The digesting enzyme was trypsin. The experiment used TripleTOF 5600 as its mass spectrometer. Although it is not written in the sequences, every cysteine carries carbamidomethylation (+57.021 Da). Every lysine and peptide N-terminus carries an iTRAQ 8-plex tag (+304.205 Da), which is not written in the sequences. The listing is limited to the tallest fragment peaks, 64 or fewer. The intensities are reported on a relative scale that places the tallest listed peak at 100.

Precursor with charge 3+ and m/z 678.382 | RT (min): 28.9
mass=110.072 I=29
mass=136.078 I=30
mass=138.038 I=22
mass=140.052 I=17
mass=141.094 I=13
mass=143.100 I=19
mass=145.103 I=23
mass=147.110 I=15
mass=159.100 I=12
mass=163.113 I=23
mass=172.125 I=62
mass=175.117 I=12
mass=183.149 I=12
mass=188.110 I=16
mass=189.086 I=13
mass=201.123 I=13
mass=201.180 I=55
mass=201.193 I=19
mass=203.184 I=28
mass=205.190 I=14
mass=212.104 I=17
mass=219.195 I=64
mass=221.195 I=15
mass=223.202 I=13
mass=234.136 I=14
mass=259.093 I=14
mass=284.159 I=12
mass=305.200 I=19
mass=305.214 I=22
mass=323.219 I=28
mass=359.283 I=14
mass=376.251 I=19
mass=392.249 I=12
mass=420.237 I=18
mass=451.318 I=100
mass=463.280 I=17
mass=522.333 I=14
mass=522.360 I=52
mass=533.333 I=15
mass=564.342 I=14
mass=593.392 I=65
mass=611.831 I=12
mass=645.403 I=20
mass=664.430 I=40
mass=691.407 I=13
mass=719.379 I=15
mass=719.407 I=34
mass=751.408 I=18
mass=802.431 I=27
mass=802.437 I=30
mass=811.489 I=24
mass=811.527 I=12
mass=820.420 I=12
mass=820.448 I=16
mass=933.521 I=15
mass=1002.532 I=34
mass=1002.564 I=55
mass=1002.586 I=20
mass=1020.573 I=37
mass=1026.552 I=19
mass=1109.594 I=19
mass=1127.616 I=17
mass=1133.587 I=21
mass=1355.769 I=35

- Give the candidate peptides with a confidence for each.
  #1 AGAGSATLSMAFAAAK 99%

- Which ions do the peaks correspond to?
  - y1, 451.318
- y2, 522.360
- y3, 593.392
- y4, 664.430
- y5, 811.489
- b1, 376.251
- b6, 719.407
- b7, 820.448
- b8, 933.521
- b9, 1020.573
- b7-H2O, 802.437
- b9-H2O, 1002.564
- b10-H2O, 1133.587
- a6, 691.407
- cleaved tag, 305.214

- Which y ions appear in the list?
  y1, y2, y3, y4 and y5.